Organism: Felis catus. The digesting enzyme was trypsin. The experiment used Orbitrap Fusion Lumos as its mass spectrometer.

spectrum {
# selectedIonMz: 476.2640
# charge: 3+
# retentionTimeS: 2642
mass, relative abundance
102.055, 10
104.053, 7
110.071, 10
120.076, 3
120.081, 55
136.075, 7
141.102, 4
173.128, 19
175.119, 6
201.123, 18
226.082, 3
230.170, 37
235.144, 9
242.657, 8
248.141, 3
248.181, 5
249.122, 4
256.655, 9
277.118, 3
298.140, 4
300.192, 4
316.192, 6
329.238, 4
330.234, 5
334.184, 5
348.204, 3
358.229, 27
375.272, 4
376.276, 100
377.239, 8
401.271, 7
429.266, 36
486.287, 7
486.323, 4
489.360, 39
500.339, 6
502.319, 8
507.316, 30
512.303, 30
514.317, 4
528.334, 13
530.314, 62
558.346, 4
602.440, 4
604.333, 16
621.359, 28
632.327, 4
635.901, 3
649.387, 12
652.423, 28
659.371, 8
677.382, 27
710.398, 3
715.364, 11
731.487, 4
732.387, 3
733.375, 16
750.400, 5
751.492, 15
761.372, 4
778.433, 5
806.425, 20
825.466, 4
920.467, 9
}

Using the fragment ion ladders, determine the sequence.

The precursor ion at m/z 476.2640 carries charge 3+, so its neutral mass is 1425.770 Da.

y-ion ladder, read starting at the C-terminus, from H2O plus a proton (19.018):
y1 376.276: +357.258 = K(+229.16)
y2 507.316: +131.040 = M
y3 621.359: +114.043 = N
y4 750.400: +129.041 = E
Whole peptide (MH+) minus the last y ion: 676.38 = an unread stretch

b series (read from the N-terminus; start 1.007, a proton):
b1 358.229: +357.222 = Q with the terminal +229.16
b2 429.266: +71.037 = A
b3 530.314: +101.048 = T
b4 677.382: +147.068 = F
b5 806.425: +129.043 = E
b6 920.467: +114.042 = N
(MH+ - H2O) less the final b ion: 488.30 = a gap, perhaps K(+229.16) + M

Peptide match (tmt)-QATFENMK(tmt); calc. mass 1425.769 Da.

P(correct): 0.99
Marked peaks: 376.276 y1, 507.316 y2, 621.359 y3, 750.400 y4, 358.229 b1, 429.266 b2, 530.314 b3, 677.382 b4, 806.425 b5, 920.467 b6, 604.333 y3-17, 732.387 y4-18, 733.375 y4-17, 512.303 b3-18, 659.371 b4-18, 330.234 a1, 401.271 a2, 502.319 a3, 649.387 a4, 778.433 a5, 249.122 internal TF, 277.118 internal FE, 102.055 E immonium, 104.053 M immonium, 120.081 F immonium, 230.170 tag ion